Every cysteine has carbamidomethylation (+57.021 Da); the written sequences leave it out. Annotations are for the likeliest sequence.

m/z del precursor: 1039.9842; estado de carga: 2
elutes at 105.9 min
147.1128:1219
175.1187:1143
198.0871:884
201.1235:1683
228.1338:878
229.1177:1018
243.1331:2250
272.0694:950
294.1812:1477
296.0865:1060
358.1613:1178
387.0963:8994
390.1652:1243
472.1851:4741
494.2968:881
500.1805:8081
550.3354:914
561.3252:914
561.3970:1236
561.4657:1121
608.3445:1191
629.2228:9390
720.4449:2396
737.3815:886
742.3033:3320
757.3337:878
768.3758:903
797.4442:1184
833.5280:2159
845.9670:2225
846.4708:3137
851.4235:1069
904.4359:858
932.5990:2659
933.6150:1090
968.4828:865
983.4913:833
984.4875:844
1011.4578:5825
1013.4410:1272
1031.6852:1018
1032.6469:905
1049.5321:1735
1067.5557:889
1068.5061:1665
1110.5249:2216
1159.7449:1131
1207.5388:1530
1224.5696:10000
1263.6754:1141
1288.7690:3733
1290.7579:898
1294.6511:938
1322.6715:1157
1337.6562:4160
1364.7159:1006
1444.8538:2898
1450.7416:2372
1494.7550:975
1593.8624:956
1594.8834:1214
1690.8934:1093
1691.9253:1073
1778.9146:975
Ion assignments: y1+ +K (147.1128) | y2+ +F (294.1812) | y4+ +SL (494.2968) | y5+ +N (608.3445) | y6+ +E (737.3815) | y7+ +N (851.4235) | y8+ +C (1011.4578) | y9+ +V (1110.5249) | y10+ +N (1224.5696) | y11+ +I (1337.6562) | y12+ +L (1450.7416) | b2+ +[Gln->pyro-Glu]-QC (272.0694) | b3+ +D (387.0963) | b4+ +L (500.1805) | b5+ +E (629.2228) | b6+ +L (742.3033) | b9+ +INV (1068.5061) | y10-NH3+ (1207.5388) | a4+ (472.1851) | internal SL (201.1235) | internal IN (228.1338) | internal DL (229.1177) | internal LE (243.1331) | internal DLE (358.1613)
Candidates, best first:
1) [Gln->pyro-Glu]-QCDLELINVCNENSLFK (0.99)
Molecular formula: C88H139N23O31S2 | Calculated mass: 2077.9449 Da | Precursor mass error: +4.3 ppm | Bonds covered: 14 of 16 | Protein's organism: Homo sapiens | Order not fixed by the main ion series: Q1-C2, S14-L15

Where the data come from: Sample species: Homo sapiens. Recorded for this sample: strain: NB4; material: cells; medium: RPMI-1640; method: label-free nanoLC-MS/MS, Q Exactive, Top10 HCD. Fragmentation: HCD.